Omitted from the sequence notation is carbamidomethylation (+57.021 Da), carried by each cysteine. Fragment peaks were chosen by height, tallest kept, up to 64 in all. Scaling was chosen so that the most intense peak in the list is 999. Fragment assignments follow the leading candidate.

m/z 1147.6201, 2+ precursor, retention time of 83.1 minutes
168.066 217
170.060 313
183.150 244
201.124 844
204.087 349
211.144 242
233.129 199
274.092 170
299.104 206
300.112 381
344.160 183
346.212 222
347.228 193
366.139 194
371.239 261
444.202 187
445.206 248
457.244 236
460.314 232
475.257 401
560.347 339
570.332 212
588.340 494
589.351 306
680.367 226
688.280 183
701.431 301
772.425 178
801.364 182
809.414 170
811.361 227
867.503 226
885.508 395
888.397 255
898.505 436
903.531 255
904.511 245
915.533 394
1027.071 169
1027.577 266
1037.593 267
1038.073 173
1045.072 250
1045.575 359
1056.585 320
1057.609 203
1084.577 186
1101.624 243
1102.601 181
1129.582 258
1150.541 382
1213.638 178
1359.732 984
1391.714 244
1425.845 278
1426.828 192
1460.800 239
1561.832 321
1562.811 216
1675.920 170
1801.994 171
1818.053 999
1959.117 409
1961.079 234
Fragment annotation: none made
Leading candidate: no reliable match
Measured neutral mass: 2293.226 Da

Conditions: The sample was taken from Homo sapiens. Sample details: material: depleted plasma; treatment: adalimumab; clinical group: axial spondyloarthritis, responder. Enzyme: trypsin. Spectra were acquired on Q Exactive HF.